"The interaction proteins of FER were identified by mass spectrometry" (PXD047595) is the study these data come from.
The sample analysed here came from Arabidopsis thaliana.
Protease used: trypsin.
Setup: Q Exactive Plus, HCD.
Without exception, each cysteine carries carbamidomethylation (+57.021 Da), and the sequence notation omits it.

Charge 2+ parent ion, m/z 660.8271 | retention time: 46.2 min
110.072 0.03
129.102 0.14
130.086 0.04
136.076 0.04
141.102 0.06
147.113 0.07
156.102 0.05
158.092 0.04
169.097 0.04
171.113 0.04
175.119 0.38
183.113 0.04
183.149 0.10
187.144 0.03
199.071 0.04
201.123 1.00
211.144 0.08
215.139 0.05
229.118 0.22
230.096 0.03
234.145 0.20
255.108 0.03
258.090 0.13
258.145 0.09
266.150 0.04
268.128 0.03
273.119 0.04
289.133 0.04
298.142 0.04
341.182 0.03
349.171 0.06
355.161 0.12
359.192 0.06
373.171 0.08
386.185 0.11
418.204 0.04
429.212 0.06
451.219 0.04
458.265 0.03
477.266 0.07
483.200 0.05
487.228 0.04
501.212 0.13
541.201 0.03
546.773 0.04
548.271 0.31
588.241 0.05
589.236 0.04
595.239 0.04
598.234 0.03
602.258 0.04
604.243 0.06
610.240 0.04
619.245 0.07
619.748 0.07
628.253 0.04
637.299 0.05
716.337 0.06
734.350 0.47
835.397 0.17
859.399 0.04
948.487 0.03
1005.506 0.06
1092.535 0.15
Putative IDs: {"DISGLTPCKDSK": 0.99}
Modified residues: only the fixed ones
Calculated monoisotopic mass: 1319.6391 Da
Share of listed intensity explained: 65%
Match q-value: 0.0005
Precursor neutral mass: 1319.640 Da
Specificity: one end was not made by the enzyme
Order not shown by the fragments: D1-I2
Peak assignments:
| m/z | ion |
|---|---|
| 129.102 | y1-18 |
| 130.086 | y1-17 |
| 147.113 | y1 |
| 171.113 | int GL |
| 187.144 | int LT-28 |
| 201.123 | a2 |
| 215.139 | int LT |
| 229.118 | b2 |
| 230.096 | int PC-28 |
| 234.145 | y2 |
| 258.090 | int PC |
| 258.145 | int ISG |
| 289.133 | int CK |
| 298.142 | b3-18 |
| 349.171 | y3 |
| 355.161 | b4-18 |
| 359.192 | int SGLT |
| 373.171 | b4 |
| 386.185 | int PCK |
| 418.204 | y7(2+) |
| 477.266 | y4 |
| 501.212 | int PCKD |
| 546.773 | y10(2+) |
| 588.241 | int PCKDS |
| 637.299 | y5 |
| 716.337 | y6-18 |
| 734.350 | y6 |
| 835.397 | y7 |
| 948.487 | y8 |
| 1005.506 | y9 |
| 1092.535 | y10 |